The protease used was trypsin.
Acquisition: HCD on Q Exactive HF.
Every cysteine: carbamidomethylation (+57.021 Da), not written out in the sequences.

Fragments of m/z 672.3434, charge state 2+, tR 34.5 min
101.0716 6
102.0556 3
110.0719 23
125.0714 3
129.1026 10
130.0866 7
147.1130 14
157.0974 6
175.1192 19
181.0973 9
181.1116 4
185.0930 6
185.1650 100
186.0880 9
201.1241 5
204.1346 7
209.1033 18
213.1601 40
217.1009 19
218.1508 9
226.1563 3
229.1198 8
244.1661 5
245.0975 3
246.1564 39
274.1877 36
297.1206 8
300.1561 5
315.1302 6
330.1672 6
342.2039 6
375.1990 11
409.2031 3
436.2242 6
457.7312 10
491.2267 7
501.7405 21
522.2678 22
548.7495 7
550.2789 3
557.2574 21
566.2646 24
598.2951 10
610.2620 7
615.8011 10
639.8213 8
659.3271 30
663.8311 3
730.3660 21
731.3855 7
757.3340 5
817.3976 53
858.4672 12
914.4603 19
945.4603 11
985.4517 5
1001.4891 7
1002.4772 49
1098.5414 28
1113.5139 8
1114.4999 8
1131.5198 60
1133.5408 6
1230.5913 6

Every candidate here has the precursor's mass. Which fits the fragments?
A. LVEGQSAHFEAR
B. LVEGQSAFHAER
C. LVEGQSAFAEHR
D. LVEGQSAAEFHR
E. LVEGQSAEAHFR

Answer: A
Count of matched b and y ions: 17 for A, 15 for B, 14 for C, 14 for D and 14 for E.

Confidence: 90%
Explained peaks: y1 at 175.1192, y2 at 246.1564, y3 at 375.1990, y4 at 522.2678, y5 at 659.3271, y6 at 730.3660, y7 at 817.3976, y7^2 at 409.2031, y8 at 945.4603, y9 at 1002.4772, y9^2 at 501.7405, y10 at 1131.5198, y10^2 at 566.2646, y11 at 1230.5913, y11^2 at 615.8011, b2 at 213.1601, b3 at 342.2039, y9-NH3 at 985.4517, y10-H2O at 1113.5139, y10-NH3 at 1114.4999, y10-H2O^2 at 557.2574, a2 at 185.1650, precursor-NH3^2 at 663.8311, internal GQ at 186.0880, internal VE-CO at 201.1241, internal AH at 209.1033, internal VE at 229.1198, internal EGQ-H2O at 297.1206, internal EGQ at 315.1302, Q immonium at 101.0716, E immonium at 102.0556, H immonium at 110.0719